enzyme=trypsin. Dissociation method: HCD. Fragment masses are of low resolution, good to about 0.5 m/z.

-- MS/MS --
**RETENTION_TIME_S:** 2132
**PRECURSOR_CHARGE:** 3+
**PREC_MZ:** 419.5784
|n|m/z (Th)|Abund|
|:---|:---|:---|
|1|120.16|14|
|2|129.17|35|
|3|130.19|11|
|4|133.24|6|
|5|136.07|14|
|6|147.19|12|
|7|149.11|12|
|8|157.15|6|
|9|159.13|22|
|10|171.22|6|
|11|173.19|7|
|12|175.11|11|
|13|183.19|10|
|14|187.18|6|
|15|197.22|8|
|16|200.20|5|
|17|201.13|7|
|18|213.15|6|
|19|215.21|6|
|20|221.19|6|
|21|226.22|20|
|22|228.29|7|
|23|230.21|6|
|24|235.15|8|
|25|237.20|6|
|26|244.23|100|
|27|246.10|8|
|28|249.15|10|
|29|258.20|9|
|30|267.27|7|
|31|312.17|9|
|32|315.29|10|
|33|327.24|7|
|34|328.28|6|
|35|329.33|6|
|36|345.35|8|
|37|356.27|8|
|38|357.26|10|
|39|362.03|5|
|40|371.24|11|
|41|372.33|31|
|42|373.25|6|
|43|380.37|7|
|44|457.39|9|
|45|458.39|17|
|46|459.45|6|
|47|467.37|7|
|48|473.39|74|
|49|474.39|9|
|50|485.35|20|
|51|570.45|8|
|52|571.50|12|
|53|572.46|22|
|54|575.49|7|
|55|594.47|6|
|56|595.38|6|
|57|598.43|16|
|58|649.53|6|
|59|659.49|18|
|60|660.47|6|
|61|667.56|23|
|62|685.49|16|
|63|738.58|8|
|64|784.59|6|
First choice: KVGAELSVTGAPK (99%)
Chemical formula: C55H97N15O18
Monoisotopic mass: 1255.7136 Da
Precursor error: -0.2 ppm
Intensity explained: 55%
Cleavages seen: 10 of 12
Source protein: CHAD domain-containing protein (DR_2614, Q9RR82)
Residues: 46-58
Species: Deinococcus radiodurans
Measured neutral mass: 1255.713 Da
Fragment matches: 129.17 y_1-H2O | 147.19 y_1 | 200.20 a_2 | 226.22 y_2-H2O | 228.29 b_2 | 237.20 y_5 2+ | 244.23 y_2 | 267.27 b_3-H2O | 315.29 y_3 | 356.27 b_4 | 372.33 y_4 | 373.25 y_4 M+1 | 457.39 a_5 | 467.37 b_5-H2O | 473.39 y_5 | 474.39 y_5 M+1 | 485.35 b_5 | 572.46 y_6 | 598.43 b_6 | 659.49 y_7 | 660.47 y_7 M+1 | 685.49 b_7 | 784.59 b_8